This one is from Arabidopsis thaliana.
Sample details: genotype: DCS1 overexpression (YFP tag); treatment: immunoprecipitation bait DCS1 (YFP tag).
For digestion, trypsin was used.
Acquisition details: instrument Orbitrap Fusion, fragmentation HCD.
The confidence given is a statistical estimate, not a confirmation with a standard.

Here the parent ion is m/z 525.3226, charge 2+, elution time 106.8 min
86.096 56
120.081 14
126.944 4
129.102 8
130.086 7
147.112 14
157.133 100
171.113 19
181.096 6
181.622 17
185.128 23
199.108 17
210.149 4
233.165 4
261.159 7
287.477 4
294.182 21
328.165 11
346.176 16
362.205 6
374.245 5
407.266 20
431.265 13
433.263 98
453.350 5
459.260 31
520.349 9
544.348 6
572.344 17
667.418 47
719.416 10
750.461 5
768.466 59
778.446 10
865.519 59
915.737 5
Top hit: ALPTFILFK - very high, 99%
Modifications: none
Theoretical neutral mass: 1048.6321 Da
Precursor error: -1.4 ppm
Intensity explained: 91%
Cleavages seen: 7 of 8
Observed mass: 1048.631 Da
Residues whose order the peaks leave open: A1-L2
Fragment ions: {"147.11": "y1", "294.18": "y2", "407.27": "y3", "520.35": "y4", "667.42": "y5", "768.47": "y6", "865.52": "y7", "433.26": "y7^2+", "185.13": "b2", "129.10": "y1-H2O", "130.09": "y1-NH3", "750.46": "y6-H2O", "157.13": "a2", "171.11": "internal-PT-CO", "181.10": "internal-PT-H2O", "199.11": "internal-PT", "233.17": "internal-FI-CO", "261.16": "internal-FI", "328.17": "internal-PTF-H2O", "346.18": "internal-PTF", "362.21": "internal-TFI", "374.25": "internal-FIL", "459.26": "internal-LPTF", "572.34": "internal-PTFIL", "719.42": "internal-PTFILF", "86.10": "imm L/I", "120.08": "imm F"}